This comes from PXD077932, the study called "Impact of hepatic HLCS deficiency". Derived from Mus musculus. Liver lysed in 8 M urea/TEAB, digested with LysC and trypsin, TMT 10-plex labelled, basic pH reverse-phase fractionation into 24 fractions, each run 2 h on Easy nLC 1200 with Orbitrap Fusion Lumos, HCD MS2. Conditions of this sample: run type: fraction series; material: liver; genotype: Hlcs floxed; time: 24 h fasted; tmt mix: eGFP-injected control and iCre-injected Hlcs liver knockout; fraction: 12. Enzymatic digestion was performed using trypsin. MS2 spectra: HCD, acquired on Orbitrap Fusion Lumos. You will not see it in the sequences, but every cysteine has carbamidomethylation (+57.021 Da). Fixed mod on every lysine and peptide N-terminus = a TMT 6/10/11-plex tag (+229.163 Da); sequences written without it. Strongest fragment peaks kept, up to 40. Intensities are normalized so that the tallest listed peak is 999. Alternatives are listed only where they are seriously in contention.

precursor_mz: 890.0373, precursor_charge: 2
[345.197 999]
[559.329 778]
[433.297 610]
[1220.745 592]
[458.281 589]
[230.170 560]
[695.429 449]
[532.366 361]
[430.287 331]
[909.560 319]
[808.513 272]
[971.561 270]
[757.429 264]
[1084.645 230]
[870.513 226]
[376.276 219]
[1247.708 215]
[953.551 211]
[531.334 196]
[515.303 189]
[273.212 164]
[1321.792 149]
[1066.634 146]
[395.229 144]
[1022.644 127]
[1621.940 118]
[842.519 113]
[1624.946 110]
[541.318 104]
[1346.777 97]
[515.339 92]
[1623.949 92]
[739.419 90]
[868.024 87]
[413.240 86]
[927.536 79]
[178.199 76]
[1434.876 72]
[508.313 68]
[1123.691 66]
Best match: DITPTLTLYVGK
Confidence: 99%
PTMs: only the fixed ones; Monoisotopic mass: 1778.0595 Da; Mass error: +0.3 ppm; Bonds covered: 11 of 11; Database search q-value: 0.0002; Species: Mus musculus; Neutral mass: 1778.060 Da; Stretches of unproven order: none
Peak labels:
[345.197 999] <b1+>
[559.329 778] <b3+>
[433.297 610] <y2+>
[1220.745 592] <y9+>
[458.281 589] <b2+>
[230.170 560] <cleaved tag>
[695.429 449] <y4+>
[532.366 361] <y3+>
[430.287 331] <a2+>
[909.560 319] <y6+>
[808.513 272] <y5+>
[971.561 270] <b7+>
[757.429 264] <b5+>
[1084.645 230] <b8+>
[870.513 226] <b6+>
[376.276 219] <y1+>
[1247.708 215] <b9+>
[953.551 211] <b7-H2O+>
[531.334 196] <a3+>
[515.303 189] <n/a>
[273.212 164] <n/a>
[1321.792 149] <y10+>
[1066.634 146] <b8-H2O+>
[395.229 144] <n/a>
[1022.644 127] <y7+>
[1621.940 118] <n/a>
[842.519 113] <a6+>
[1624.946 110] <n/a>
[541.318 104] <b3-H2O+>
[1346.777 97] <b10+>
[515.339 92] <y3-NH3+>
[1623.949 92] <n/a>
[739.419 90] <b5-H2O+>
[868.024 87] <n/a>
[413.240 86] <internal-ITPT>
[927.536 79] <n/a>
[178.199 76] <n/a>
[1434.876 72] <y11+>
[508.313 68] <n/a>
[1123.691 66] <y8+>